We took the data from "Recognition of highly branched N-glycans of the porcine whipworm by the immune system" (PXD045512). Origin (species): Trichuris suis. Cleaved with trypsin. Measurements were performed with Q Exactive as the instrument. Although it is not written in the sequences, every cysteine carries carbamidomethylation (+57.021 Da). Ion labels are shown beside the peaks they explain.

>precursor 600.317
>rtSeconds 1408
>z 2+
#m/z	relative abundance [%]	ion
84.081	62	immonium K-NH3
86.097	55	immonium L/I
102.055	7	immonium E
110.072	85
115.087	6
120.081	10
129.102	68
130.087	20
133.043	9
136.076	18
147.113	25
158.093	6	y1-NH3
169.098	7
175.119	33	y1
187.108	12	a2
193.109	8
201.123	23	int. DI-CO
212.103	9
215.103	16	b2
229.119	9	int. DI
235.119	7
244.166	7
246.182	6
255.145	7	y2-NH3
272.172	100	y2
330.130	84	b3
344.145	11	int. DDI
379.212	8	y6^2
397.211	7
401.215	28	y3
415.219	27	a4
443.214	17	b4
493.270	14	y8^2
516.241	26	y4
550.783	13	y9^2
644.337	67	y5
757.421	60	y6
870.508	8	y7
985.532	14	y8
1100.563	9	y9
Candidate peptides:
1. VDDIIKDEPR 0.99
PTMs: none
Chemical formula: C51H86N14O19
Theoretical neutral mass: 1198.6194 Da
Explained intensity: 71%